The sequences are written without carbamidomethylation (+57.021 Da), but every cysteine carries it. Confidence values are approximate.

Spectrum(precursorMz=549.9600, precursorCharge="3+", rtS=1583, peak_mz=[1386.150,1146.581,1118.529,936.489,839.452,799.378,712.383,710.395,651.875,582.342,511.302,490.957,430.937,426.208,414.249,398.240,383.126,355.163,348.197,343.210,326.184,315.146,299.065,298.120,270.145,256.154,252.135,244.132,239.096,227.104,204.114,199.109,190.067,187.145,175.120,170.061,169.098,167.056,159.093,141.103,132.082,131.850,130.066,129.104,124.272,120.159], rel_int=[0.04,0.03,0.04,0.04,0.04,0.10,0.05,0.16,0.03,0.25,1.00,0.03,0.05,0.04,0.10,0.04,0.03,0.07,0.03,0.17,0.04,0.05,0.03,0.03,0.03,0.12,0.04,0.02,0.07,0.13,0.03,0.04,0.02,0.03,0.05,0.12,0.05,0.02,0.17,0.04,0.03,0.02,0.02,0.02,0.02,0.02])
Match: WQKPTAPEQAPAPAR
Estimated probability: 0.99
Chemical formula: C74H114N22O21; Explained intensity: 76%; Organism: Homo sapiens; Precursor neutral mass: 1646.858 Da
Labelled peaks: 511.302: y5 | 582.342: y6 | 159.093: immonium W | 343.210: y3 | 710.395: y7 | 227.104: PE internal | 256.154: y5²⁺ | 414.249: y4 | 355.163: PEQ internal | 169.098: AP internal | 315.146: b2 | 712.383: b6 | 175.120: y1 | 936.489: y9 | 252.135: PTA-H2O internal | 326.184: y3-NH3 | 199.109: PT internal | 398.240: KPTA internal | 141.103: AP-CO internal | 839.452: y8 | 270.145: PTA internal | 298.120: b2-NH3

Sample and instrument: Sample: Homo sapiens. These are HCD spectra.